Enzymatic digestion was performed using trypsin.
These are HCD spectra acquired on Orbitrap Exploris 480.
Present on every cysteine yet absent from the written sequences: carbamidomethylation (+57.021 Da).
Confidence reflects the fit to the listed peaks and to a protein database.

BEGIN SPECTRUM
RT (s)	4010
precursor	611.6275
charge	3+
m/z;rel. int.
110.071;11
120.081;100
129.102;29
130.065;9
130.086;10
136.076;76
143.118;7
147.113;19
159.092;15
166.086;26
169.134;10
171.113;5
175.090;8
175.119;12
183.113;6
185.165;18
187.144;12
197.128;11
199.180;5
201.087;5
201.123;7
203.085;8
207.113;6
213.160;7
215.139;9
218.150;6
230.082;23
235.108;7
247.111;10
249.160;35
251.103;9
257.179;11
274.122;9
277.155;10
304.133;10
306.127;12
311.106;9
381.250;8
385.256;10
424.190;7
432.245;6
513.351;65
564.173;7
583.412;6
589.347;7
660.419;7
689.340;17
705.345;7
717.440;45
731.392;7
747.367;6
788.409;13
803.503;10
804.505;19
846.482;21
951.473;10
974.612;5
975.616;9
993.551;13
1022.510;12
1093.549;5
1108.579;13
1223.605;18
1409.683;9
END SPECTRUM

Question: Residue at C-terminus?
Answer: Lysine, K.

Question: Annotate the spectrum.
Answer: y1 = 147.11; y4 = 513.35; y4++ = 257.18; y5 = 660.42; y6 = 717.44; y7 = 846.48; y8 = 993.55; y9 = 1108.58; y10 = 1223.61; y11 = 1409.68; y11++ = 705.35; b2 = 277.16; b3 = 424.19; y1-H2O = 129.10; y1-NH3 = 130.09; a2 = 249.16; internal YM(+15.99) = 311.11; internal M(+15.99)WDD = 564.17; imm F = 120.08; imm Y = 136.08; imm W = 159.09

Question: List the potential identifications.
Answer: IYM(+15.99)WDDFEGFPLRK - high

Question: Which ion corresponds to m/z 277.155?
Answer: At m/z 277.155 the ion is b2, which denotes the first 2 residues (IY), charge 1+.